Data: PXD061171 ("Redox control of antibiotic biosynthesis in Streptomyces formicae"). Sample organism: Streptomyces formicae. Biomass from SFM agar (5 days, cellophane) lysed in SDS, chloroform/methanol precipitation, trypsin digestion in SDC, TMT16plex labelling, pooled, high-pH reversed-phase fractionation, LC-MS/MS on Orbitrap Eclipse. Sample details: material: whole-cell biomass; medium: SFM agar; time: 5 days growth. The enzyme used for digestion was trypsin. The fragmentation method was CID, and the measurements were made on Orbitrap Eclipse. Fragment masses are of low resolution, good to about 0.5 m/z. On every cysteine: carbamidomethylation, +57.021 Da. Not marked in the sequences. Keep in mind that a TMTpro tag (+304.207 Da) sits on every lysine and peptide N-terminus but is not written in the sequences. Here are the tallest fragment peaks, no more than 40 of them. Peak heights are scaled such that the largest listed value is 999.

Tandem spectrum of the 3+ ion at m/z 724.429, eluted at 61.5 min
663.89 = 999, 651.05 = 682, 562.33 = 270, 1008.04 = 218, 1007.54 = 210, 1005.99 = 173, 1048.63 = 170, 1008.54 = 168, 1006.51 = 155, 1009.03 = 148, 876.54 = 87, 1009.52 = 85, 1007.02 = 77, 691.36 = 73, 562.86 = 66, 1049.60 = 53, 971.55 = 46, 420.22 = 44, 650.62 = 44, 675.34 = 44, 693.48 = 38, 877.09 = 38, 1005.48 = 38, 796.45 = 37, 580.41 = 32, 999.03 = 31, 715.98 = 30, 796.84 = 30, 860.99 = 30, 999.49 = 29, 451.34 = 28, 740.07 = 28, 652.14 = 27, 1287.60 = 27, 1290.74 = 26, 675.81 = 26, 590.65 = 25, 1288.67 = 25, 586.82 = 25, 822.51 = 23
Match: DSALKPEEIEK [near certain, 99%]
Elemental formula: C78[13C]21H166N16[15N]6O30
Backbone bonds with an ion: 7 of 10
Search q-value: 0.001
Measured neutral mass: 2170.265 Da
Residues the ladder does not order: S2-L4, P6-E7
Fragment annotation:
420.22 b(1)+
451.34 y(1)+
562.33 b(5)++ or y(2)-H2O+
580.41 y(2)+
691.36 b(4)+
693.48 y(3)+
740.07 b(8)++
796.45 b(9)++
822.51 y(4)+
860.99 b(10)++
876.54 y(10)++
1048.63 y(6)+
1049.60 y(6)+ M+1